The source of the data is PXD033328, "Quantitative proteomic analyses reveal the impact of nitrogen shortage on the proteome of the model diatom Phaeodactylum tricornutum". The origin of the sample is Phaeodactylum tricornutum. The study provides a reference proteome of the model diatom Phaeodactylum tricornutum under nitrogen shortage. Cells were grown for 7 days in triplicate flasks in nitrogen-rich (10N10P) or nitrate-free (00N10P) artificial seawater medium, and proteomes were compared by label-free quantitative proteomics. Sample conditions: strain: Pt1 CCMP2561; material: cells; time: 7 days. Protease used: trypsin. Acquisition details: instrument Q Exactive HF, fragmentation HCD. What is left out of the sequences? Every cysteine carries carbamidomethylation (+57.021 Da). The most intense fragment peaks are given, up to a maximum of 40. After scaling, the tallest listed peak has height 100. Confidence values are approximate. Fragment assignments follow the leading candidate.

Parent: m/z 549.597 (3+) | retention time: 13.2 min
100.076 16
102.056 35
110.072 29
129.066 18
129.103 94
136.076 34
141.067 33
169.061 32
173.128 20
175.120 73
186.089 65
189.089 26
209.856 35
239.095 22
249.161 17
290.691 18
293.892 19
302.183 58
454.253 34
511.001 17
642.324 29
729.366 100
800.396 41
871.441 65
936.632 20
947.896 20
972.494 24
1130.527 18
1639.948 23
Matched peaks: y1+ 175.120, y4+ 454.253, y6+ 642.324, y7+ 729.366, y8+ 800.396, y9+ 871.441, y10+ 972.494, b2+ 186.089, b2-NH3+ 169.061, int(ST) 189.089, imm(H) 110.072
Top hit: ANTDVSSTAASSTAAHR
Conf.: firm, 99%
Competing matches: none in contention
Modified residues: none
Chemical formula: C64H107N23O28
Calculated monoisotopic mass: 1645.7656 Da
Explained intensity: 50%
Cleavages seen: 8 of 16
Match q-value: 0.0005
Neutral mass: 1645.769 Da
Residues the ladder does not order: A1-N2, T3-S7, S12-T13, A14-H16